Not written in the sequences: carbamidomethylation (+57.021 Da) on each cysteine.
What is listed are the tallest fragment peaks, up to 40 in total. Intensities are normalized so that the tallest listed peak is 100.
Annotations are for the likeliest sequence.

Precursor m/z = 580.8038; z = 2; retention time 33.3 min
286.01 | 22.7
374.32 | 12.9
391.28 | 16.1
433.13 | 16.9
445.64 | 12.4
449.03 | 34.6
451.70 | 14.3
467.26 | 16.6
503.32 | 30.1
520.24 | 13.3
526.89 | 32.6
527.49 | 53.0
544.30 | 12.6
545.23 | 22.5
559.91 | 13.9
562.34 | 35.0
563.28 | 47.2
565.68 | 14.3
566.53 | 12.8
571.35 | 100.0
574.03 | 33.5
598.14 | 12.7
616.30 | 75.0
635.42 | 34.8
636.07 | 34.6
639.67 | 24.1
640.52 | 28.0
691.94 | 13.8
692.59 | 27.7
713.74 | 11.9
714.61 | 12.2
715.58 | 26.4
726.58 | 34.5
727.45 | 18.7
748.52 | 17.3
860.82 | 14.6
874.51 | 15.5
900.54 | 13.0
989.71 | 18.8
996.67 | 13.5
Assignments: 374.32: y3 +NIK; 503.32: y4 +E; 616.30: y5 +L; 715.58: y6 +V; 900.54: y8 +AN; 545.23: b5; 571.35: p-H2O^2
Best candidate: EMANVLENIK
Reliability: firm, 99%
Other candidates: none
Modifications: none; Formula: C49H85N13O17S; Monoisotopic mass: 1159.5907 Da; Share of listed intensity explained: 28%; Bonds covered: 5 of 9; From protein: Large ribosomal subunit protein uL4 (rplD, A0A136WCP7); Protein's organism: Anaerotignum neopropionicum; Observed mass: 1159.593 Da; Residues whose order the peaks leave open: E1-M2, A3-N4, N8-K10

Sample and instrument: Organisms in this study: Acetobacterium wieringae and Anaerotignum neopropionicum DSM 3847. Recorded for this sample: strain: Acetobacterium wieringae strain JM + Anaerotignum neopropionicum DSM 3847; material: cell pellet; treatment: carbon monoxide with 20 mM acetate; medium: basal medium with 1 mM formate, 0.1 g/L yeast extract, 20 mM acetate, CO/N2/CO2 (50:30:20) headspace; time: day 15; extract: SDS lysate, in-gel trypsin digest; fraction: gel slice 3. The sample was digested using trypsin. For these measurements the instrument was LTQ Orbitrap and fragmentation was done by CID. Fragment tolerance: 0.5 m/z.